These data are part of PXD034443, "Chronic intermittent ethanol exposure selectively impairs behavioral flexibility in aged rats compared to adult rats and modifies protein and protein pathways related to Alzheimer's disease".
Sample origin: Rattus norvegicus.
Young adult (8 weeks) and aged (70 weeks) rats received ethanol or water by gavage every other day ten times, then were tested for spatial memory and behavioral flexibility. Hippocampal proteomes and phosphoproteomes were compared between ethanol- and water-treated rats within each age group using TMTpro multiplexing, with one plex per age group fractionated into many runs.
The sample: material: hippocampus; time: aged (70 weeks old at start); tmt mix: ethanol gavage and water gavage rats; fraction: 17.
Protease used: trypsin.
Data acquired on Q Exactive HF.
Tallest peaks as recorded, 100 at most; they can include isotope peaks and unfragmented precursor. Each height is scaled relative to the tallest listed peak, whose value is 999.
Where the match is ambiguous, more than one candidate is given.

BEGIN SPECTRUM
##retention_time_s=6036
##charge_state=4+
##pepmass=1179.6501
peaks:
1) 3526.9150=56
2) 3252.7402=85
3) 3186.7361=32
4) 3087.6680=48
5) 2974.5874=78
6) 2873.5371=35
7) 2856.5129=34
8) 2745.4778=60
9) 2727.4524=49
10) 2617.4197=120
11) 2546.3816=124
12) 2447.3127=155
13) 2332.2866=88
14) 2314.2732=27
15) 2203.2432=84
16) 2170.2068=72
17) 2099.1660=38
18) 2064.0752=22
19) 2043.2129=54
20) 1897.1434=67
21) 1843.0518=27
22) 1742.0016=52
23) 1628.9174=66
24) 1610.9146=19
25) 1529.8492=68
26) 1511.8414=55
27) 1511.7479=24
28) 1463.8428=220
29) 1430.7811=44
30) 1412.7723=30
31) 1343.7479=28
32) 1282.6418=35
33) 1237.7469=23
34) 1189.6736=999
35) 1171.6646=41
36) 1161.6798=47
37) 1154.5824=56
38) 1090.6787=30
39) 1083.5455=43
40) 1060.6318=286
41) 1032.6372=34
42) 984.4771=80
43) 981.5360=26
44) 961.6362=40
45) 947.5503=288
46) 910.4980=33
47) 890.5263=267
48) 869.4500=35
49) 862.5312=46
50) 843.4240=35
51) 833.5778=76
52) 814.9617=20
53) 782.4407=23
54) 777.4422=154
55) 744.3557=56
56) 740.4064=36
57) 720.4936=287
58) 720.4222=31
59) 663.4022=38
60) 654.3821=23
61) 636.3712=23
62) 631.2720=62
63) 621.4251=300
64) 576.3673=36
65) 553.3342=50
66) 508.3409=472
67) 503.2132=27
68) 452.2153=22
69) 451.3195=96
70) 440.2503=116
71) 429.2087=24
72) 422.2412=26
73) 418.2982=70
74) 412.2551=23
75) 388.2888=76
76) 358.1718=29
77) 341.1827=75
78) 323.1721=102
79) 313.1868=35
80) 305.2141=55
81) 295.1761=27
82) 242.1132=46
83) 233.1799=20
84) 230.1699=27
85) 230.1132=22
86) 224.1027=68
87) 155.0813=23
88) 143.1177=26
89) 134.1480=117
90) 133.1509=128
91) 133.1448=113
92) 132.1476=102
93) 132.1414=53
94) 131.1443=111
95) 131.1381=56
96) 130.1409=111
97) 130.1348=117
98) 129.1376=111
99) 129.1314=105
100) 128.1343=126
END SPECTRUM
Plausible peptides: {"(tmtpro)-IGTSGGIGLEPGSVVITQQAVDEC(cam)FK(tmtpro)PEFEQIVLGK(tmtpro)": 0.99}
Formula: C193[13C]21H347N45[15N]6O64S | Error: -0.0 ppm | Matched intensity: 89% | Species: Rattus norvegicus | Measured neutral mass: 4714.571 Da
Marked peaks: {"451.3195": "y1 +K(tmtpro)", "508.3409": "y2 +G", "621.4251": "y3 +L", "720.4936": "y4 +V", "833.5778": "y5 +I", "961.6362": "y6 +Q", "1090.6787": "y7 +E", "1237.7469": "y8 +F", "1463.8428": "y10 +PE", "2043.2129": "y12 +FK(tmtpro)", "2203.2432": "y13 +C(cam)", "2332.2866": "y14 +E", "2447.3127": "y15 +D", "2546.3816": "y16 +V", "2617.4197": "y17 +A", "2745.4778": "y18 +Q", "2873.5371": "y19 +Q", "2974.5874": "y20 +T", "3087.6680": "y21 +I", "3186.7361": "y22 +V", "3526.9150": "y26", "418.2982": "b1 +(tmtpro)-I", "576.3673": "b3 +GT", "663.4022": "b4 +S", "720.4222": "b5 +G", "777.4422": "b6 +G", "890.5263": "b7 +I", "947.5503": "b8 +G", "1060.6318": "b9 +L", "1189.6736": "b10 +E", "1343.7479": "b12 +PG", "1430.7811": "b13 +S", "1529.8492": "b14 +V", "1628.9174": "b15 +V", "1742.0016": "b16 +I", "1843.0518": "b17 +T", "2099.1660": "b19 +QQ", "2170.2068": "b20 +A", "3252.7402": "b26", "2314.2732": "y14-18", "2727.4524": "y18-18", "2856.5129": "y19-17", "1171.6646": "b10-18", "1412.7723": "b13-18", "1511.8414": "b14-18", "1610.9146": "b15-18", "862.5312": "a7", "1032.6372": "a9", "1161.6798": "a10", "155.0813": "int. PG", "224.1027": "int. PGS-18", "230.1132": "int. TQ", "242.1132": "int. PGS", "341.1827": "int. PGSV", "358.1718": "int. TQQ", "429.2087": "int. TQQA", "440.2503": "int. PGSVV", "503.2132": "int. PEFE", "553.3342": "int. PGSVVI", "631.2720": "int. PEFEQ", "740.4064": "int. C(cam)FK(tmtpro)", "744.3557": "int. PEFEQI", "869.4500": "int. EC(cam)FK(tmtpro)", "305.2141": "tag ion", "128.1343": "reporter", "129.1314": "reporter", "129.1376": "reporter", "130.1348": "reporter", "130.1409": "reporter", "131.1381": "reporter", "131.1443": "reporter", "132.1414": "reporter", "132.1476": "reporter", "133.1448": "reporter", "133.1509": "reporter", "134.1480": "reporter"}